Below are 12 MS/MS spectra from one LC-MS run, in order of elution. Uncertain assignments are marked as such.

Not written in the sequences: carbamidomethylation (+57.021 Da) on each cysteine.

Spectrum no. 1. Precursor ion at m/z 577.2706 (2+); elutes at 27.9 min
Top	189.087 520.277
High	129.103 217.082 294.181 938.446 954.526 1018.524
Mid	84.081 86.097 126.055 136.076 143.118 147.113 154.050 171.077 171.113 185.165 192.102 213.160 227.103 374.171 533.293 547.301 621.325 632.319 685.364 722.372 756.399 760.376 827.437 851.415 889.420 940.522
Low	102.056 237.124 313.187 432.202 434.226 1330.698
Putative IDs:
* YTEQSICPR, 90%
Explained intensity: 12%
Stretches of unproven order: Y1-T2, S5-I6, C7-R9
Fragment assignments:
mz,ion
432.202,y3
632.319,y5
760.376,y6
889.420,y7
237.124,a2
86.097,L/I immonium
102.056,E immonium
136.076,Y immonium
Likely also present: SESETTPEFK (2+), giving y1 147.113, b2 217.082, y2 294.181, y4 520.277, y5 621.325, y6 722.372, y7 851.415, y8 938.446

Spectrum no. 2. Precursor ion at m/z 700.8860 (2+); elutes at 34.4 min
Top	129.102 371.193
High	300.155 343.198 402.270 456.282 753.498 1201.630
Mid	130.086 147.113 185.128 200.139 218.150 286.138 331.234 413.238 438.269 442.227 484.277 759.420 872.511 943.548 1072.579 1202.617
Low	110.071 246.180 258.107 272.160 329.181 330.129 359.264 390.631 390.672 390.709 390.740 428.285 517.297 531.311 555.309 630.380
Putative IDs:
* AKEEAIEVEGVVK, 99%
Explained intensity: 46%
Stretches of unproven order: A1-K2, G10-V11
Fragment assignments:
mz,ion
147.113,y1
246.180,y2
402.270,y4
531.311,y5
630.380,y6
759.420,y7
872.511,y8
943.548,y9
1072.579,y10
1201.630,y11
200.139,b2
329.181,b3
129.102,y1-H2O
130.086,y1-NH3
286.138,internal-VEG
330.129,internal-EEA
413.238,internal-AIEV

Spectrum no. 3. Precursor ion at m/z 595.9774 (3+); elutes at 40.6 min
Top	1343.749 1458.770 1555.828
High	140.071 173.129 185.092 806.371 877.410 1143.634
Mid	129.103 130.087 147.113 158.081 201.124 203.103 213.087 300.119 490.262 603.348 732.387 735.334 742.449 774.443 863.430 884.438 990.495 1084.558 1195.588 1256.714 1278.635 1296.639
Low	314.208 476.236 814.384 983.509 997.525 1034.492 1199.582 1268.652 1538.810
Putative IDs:
* ETPDSINMRPGINTIK, 90%
Explained intensity: 52%
Stretches of unproven order: E1-T2, N7-R9, P10-I15
Fragment assignments:
mz,ion
147.113,y1
742.449,y7
1143.634,y10
1256.714,y11
1343.749,y12
1458.770,y13
1555.828,y14
129.103,y1-H2O
130.087,y1-NH3
1538.810,y14-NH3
213.087,b2-H2O
203.103,a2
173.129,internal-SI-CO
201.124,internal-SI
300.119,internal-PDS
Likely also present: GTGNMEISLDR (2+), giving y4 490.262, y5 603.348, y6 732.387, y7 863.430, y9 1034.492

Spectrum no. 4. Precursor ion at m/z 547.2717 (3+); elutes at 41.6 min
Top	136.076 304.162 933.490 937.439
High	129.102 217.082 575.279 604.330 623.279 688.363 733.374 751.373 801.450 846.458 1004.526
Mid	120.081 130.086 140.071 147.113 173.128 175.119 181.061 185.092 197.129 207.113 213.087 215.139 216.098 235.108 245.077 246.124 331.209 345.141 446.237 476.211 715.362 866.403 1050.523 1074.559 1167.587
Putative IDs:
* ETEIYASLEAEEKK, 99%
Explained intensity: 39%
Stretches of unproven order: E1-I4, A10-K13
Fragment assignments:
mz,ion
147.113,y1
604.330,y5
733.374,y6
846.458,y7
933.490,y8
1004.526,y9
1167.587,y10
129.102,y1-H2O
130.086,y1-NH3
715.362,y6-H2O
213.087,b2-H2O
136.076,Y immonium
Likely also present: DETNEIADKFGDER (3+), giving y1 175.119, b2 245.077, y2 304.162, y4 476.211, y5 623.279, y6 751.373, y7 866.403, y8 937.439, y9 1050.523

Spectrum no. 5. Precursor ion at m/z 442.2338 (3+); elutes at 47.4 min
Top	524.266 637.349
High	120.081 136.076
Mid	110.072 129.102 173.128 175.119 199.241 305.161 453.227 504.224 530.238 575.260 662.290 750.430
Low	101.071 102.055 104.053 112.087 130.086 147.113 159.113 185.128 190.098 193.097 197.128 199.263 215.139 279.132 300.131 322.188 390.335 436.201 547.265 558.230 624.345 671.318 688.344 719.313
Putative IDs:
* M(+15.99)KNNALIAMFR, 99%
Explained intensity: 67%
Stretches of unproven order: M1-N4
Fragment assignments:
mz,ion
175.119,y1
322.188,y2
453.227,y3
524.266,y4
637.349,y5
750.430,y6
504.224,b4
575.260,b5
688.344,b6
305.161,y2-NH3
436.201,y3-NH3
558.230,b5-NH3
279.132,b5-H2O++
624.345,b6-CH4SO
671.318,b6-NH3
547.265,a5
185.128,internal-AL
300.131,internal-NNA
104.053,M immonium
112.087,R-NH3 immonium
120.081,F immonium

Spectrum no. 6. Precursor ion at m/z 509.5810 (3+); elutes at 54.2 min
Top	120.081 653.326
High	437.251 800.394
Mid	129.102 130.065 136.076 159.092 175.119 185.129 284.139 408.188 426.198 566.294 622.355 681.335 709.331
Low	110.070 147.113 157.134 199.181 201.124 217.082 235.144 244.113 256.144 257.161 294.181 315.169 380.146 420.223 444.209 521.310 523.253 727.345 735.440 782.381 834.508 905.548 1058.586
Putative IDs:
* EDKAPWFSEYVR, 99%
Explained intensity: 72%
Stretches of unproven order: E1-A4, P5-W6, Y10-V11
Fragment assignments:
mz,ion
175.119,y1
437.251,y3
566.294,y4
653.326,y5
800.394,y6
444.209,b4
727.345,b6
257.161,y2-NH3
420.223,y3-NH3
782.381,y6-H2O
426.198,b4-H2O
523.253,b5-H2O
709.331,b6-H2O
217.082,a2
256.144,internal-PW-CO
284.139,internal-PW
315.169,internal-DKA
380.146,internal-SEY
120.081,F immonium
136.076,Y immonium
159.092,W immonium
Likely also present: IAVLTVQFK (2+), giving y1 147.113, b2 185.129, y2 294.181, y4 521.310, y5 622.355, y6 735.440, y7 834.508, y8 905.548

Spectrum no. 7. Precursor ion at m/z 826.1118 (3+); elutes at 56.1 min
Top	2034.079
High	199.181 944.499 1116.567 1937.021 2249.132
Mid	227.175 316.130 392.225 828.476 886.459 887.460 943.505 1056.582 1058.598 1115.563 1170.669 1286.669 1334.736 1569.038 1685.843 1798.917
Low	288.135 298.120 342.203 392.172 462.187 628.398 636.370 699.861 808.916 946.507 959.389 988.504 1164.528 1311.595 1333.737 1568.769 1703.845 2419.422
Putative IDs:
* IIDTPPENGHRPSVDVLFASIAK, 60%
* something else, 40%
Fragment assignments:
mz,ion
636.370,y6
1937.021,y18
2034.079,y19
227.175,b2
342.203,b3
1116.567,y21-H2O++
199.181,a2

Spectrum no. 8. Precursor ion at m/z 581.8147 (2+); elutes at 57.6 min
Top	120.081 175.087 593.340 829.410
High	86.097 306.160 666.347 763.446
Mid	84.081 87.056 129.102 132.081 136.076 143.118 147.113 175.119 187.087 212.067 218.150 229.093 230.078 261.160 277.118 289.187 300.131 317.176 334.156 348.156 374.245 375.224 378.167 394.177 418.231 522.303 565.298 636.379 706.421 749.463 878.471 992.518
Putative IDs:
* GLNDGIAAYLR, 99%
Explained intensity: 31%
Stretches of unproven order: G1-L2, A8-L10
Fragment assignments:
mz,ion
175.119,y1
522.303,y4
593.340,y5
706.421,y6
763.446,y7
878.471,y8
992.518,y9
143.118,a2
86.097,L/I immonium
87.056,N immonium
136.076,Y immonium

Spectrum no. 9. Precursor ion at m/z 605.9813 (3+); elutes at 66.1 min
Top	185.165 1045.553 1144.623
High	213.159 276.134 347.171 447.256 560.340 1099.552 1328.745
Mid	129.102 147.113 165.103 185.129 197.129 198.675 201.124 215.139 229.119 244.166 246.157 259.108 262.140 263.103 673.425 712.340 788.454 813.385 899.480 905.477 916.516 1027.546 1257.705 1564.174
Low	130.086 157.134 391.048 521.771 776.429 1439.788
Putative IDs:
* EIFDIVGHEFNIASPK, 90%
Explained intensity: 15%
Stretches of unproven order: E1-V6, F10-S14
Fragment assignments:
mz,ion
147.113,y1
244.166,y2
776.429,y7
905.477,y8
521.771,y9++
1099.552,y10
129.102,y1-H2O
130.086,y1-NH3
215.139,a2
Likely also present: LVFQALVEQDLLGKDK (3+), giving b2 213.159, y2 262.140, y4 447.256, y5 560.340, y6 673.425, y7 788.454, y8 916.516, y9 1045.553, y10 1144.623, y11 1257.705, y12 1328.745

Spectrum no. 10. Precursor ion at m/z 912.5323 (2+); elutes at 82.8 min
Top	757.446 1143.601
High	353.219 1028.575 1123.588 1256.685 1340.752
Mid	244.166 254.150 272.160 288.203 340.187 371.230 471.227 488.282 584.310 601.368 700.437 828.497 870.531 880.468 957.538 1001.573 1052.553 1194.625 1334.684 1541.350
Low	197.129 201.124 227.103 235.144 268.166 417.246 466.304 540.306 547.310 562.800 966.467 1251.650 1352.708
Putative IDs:
* GITVLPEIMIPLTIDAK, 90%
Explained intensity: 42%
Stretches of unproven order: G1-T3, P6-I8, P11-L12, T13-K17
Fragment assignments:
mz,ion
547.310,y5
757.446,y7
870.531,y8
1001.573,y9
1340.752,y12
272.160,b3
371.230,b4
201.124,y2-NH3
254.150,b3-H2O
353.219,b4-H2O
466.304,b5-H2O
244.166,a3
340.187,internal-LPE
471.227,internal-PEIM
540.306,internal-PLTID
584.310,internal-PEIMI

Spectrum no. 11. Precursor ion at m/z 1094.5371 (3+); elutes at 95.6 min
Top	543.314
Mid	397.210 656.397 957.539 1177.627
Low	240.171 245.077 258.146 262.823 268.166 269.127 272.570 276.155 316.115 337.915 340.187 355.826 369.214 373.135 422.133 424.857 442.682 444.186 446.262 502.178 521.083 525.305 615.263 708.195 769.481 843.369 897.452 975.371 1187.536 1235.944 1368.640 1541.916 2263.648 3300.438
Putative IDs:
* DEAGEILDSSAVMGPLEYVQGYGMLIPGLEK, 90%
Explained intensity: 80%
Stretches of unproven order: D1-E2, L7-D8, S9-V12, M13-Q20, G21-Y22, G23-M24, G28-L29, E30-K31
Fragment assignments:
mz,ion
276.155,y2
446.262,y4
543.314,y5
656.397,y6
769.481,y7
957.539,y9
1177.627,y11
245.077,b2
316.115,b3
373.135,b4
502.178,b5
615.263,b6
843.369,b8
1187.536,b12
258.146,y2-H2O
525.305,y5-H2O
268.166,internal-GPL
340.187,internal-PLE
397.210,internal-GPLE

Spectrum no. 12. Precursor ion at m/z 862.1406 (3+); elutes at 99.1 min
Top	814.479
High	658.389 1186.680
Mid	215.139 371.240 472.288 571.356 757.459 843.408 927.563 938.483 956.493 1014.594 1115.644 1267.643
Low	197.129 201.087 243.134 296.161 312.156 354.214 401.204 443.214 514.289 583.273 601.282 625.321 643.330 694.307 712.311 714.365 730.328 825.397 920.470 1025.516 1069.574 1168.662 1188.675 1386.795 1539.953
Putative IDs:
* EIAEGTELILESIATSLGVSVTPVR, 99%
Explained intensity: 91%
Stretches of unproven order: E1-I2, A3-E4, G5-T6, S12-I13, P23-R25
Fragment assignments:
mz,ion
371.240,y3
472.288,y4
571.356,y5
658.389,y6
757.459,y7
814.479,y8
927.563,y9
1014.594,y10
1115.644,y11
1186.680,y12
1386.795,y14
243.134,b2
443.214,b4
601.282,b6
730.328,b7
843.408,b8
956.493,b9
1069.574,b10
354.214,y3-NH3
1168.662,y12-H2O
296.161,b3-H2O
583.273,b6-H2O
712.311,b7-H2O
825.397,b8-H2O
938.483,b9-H2O
1267.643,b12-H2O
215.139,a2
197.129,internal-PV
201.087,internal-AE
401.204,internal-GTEL

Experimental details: Cell pellets lysed in SDS/DTT with heating and sonication, FASP digestion with trypsin, desalted; nanoLC on a 50 cm C18 column with a 90 min gradient; Q Exactive data-dependent top-10 HCD. Protease for the digest: trypsin. Acquisition was done on Q Exactive.